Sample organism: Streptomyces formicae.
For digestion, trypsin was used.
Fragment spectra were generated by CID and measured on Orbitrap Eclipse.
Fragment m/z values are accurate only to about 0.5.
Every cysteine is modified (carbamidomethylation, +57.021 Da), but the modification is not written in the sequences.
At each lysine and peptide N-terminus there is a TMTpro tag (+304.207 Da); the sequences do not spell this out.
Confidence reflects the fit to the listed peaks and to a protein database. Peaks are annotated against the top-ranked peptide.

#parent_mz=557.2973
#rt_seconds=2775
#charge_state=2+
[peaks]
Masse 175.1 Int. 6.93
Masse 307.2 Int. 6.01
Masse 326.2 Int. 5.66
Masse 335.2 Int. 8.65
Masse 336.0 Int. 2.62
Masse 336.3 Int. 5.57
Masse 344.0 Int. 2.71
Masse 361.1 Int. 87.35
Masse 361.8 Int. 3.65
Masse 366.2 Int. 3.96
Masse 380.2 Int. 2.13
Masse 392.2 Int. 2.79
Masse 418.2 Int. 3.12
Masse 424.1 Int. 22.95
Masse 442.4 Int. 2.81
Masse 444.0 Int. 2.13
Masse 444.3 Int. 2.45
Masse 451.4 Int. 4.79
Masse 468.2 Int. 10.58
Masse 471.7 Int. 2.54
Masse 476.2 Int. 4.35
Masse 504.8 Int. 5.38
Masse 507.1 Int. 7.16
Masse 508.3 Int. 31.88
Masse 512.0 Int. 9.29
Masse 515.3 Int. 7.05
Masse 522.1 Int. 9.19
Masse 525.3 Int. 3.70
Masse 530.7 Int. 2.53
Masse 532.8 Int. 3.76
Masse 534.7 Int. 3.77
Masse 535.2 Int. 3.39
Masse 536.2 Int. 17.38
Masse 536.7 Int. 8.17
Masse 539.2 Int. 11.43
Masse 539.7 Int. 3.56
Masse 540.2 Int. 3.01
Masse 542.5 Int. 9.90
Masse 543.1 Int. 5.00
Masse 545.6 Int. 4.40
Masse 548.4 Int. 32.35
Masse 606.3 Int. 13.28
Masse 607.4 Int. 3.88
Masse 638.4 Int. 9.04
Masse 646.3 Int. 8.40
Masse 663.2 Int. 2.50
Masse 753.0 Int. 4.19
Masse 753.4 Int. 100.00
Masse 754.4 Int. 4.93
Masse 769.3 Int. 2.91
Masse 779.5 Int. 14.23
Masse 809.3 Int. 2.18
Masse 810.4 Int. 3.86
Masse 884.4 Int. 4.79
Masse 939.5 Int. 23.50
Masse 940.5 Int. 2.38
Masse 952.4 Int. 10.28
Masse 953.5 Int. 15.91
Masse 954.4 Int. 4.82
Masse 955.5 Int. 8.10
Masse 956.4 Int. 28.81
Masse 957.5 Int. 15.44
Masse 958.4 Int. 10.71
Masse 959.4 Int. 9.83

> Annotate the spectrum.
* 175.1 = y1
* 361.1 = y3
* 476.2 = y4
* 646.3 = y6
* 468.2 = b1
* 525.3 = b2
* 638.4 = b3
* 753.4 = b4
* 810.4 = b5
* 939.5 = b6
* 548.4 = precursor-H2O(2+)
* 754.4 = b4 M+1
* 940.5 = b6 M+1

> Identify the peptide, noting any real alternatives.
{"YGLDGER": "confident"}

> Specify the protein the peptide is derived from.
Aspartate carbamoyltransferase (pyrB, A0A291Q455), residues 251 to 257.

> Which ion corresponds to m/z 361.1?
The identity of the m/z 361.1 peak is y3: the last 3 residues (GER), charge 1+.